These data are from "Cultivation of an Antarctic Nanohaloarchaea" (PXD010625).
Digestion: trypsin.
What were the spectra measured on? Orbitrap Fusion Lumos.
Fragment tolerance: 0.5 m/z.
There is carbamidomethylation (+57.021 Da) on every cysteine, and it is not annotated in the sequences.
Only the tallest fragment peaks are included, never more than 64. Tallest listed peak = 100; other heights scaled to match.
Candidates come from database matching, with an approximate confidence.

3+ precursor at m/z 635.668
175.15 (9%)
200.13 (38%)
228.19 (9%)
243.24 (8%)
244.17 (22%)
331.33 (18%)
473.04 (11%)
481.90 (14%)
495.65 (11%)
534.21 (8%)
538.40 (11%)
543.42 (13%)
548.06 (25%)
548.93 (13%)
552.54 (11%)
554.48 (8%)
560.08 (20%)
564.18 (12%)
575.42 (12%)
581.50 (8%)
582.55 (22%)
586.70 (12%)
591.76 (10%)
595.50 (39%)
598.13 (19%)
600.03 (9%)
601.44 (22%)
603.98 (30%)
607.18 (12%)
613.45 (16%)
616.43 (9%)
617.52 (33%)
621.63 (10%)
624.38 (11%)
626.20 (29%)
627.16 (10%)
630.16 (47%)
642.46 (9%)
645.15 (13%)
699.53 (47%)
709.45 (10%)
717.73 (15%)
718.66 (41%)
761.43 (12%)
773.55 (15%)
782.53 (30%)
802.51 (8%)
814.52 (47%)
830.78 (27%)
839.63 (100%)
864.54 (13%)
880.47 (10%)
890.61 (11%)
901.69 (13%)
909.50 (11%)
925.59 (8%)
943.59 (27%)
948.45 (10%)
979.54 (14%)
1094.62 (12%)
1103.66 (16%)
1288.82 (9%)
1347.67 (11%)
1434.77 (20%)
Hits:
  NINKFGKCEN(deam)GVLVSPK (99%)
Theoretical neutral mass: 1903.9826 Da
Intensity explained: 51%
Measured neutral mass: 1903.982 Da
Residues the ladder does not order: N1-I2, L13-V14, P16-K17
Ion assignments:
- y15²⁺, 839.63
- y8, 814.52
- y7, 699.53
- y13²⁺, 718.66
- a2, 200.13
- b5, 617.52
- y14²⁺, 782.53
- b10²⁺, 603.98
- y9, 943.59
- y2, 244.17
- y15³⁺, 560.08
- y3, 331.33
- y10, 1103.66
- y14-H2O²⁺, 773.55
- b8²⁺, 481.90
- y5, 543.42
- y12²⁺, 645.15
- y10²⁺, 552.54
- y13-H2O²⁺, 709.45
- b2, 228.19
- y11²⁺, 616.43
- y12, 1288.82
- y6, 642.46
- y9-H2O, 925.59
- b7, 802.51